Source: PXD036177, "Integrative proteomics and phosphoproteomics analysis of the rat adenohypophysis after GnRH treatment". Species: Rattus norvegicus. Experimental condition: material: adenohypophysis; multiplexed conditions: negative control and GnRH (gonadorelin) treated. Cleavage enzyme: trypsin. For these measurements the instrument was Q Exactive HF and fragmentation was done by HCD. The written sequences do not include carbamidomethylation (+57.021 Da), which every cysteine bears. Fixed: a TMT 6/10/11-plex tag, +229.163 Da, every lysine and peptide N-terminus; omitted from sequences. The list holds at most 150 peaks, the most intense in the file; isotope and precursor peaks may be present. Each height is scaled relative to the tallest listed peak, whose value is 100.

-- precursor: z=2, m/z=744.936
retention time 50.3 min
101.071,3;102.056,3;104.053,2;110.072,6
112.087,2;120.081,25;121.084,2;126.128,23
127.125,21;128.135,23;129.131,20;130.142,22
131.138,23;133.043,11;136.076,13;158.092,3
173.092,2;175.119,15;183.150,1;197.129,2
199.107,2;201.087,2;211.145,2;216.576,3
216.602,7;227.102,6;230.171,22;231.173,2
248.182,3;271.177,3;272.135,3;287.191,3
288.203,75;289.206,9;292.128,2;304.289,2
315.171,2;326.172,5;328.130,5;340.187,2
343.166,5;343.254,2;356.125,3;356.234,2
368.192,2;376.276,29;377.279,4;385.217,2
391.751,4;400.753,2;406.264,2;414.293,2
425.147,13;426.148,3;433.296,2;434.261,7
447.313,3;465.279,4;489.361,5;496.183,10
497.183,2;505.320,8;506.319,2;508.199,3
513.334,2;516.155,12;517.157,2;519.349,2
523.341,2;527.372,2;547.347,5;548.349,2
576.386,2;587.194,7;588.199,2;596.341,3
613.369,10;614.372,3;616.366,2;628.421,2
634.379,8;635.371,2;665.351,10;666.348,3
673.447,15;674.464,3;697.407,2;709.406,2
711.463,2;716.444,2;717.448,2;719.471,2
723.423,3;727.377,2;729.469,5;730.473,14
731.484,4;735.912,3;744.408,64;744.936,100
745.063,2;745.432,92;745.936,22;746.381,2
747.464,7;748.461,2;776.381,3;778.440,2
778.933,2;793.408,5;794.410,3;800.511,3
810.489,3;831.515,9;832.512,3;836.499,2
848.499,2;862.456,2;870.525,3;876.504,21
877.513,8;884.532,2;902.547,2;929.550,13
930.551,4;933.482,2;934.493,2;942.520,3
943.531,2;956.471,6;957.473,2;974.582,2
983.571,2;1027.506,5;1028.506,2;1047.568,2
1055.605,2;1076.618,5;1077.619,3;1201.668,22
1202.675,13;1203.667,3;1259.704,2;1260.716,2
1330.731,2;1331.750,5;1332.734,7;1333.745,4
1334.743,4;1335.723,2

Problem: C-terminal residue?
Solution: Arginine (R)

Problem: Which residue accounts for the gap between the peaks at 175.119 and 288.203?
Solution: Observed 113.084, residue mass 113.084, matched to leucine or isoleucine (L/I).

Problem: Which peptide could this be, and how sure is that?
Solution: GFLSIEPLDLR
Certainty: secure, 99%

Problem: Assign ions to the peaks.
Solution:
744.94 → precursor++
745.43 → precursor++ isotope
288.20 → y2
120.08 → imm F
131.14 → tag reporter
128.14 → tag reporter
126.13 → tag reporter
1201.67 → b9
230.17 → intact tag
130.14 → tag reporter
745.94 → precursor++ 2nd isotope
876.50 → b6
127.13 → tag reporter
129.13 → tag reporter
175.12 → y1
1202.68 → b9 isotope
613.37 → y5
289.21 → y2 isotope
877.51 → b6 isotope
634.38 → b4
434.26 → b2
747.46 → b5
547.35 → b3
326.17 → internal PLD
102.06 → imm E
287.19 → b1
271.18 → y2-NH3
942.52 → y8
596.34 → y5-NH3
614.37 → y5 isotope
158.09 → y1-NH3
1055.61 → y9
121.08 → imm F isotope
406.26 → a2
112.09 → imm R-NH3
519.35 → a3
340.19 → internal IEP
231.17 → intact tag isotope
748.46 → b5 isotope
943.53 → y8 isotope
548.35 → b3 isotope
616.37 → b4-H2O
719.47 → a5
385.22 → y3-H2O

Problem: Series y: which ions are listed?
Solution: y1, y2, y5, y8 and y9.

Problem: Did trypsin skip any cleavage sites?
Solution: Zero missed sites.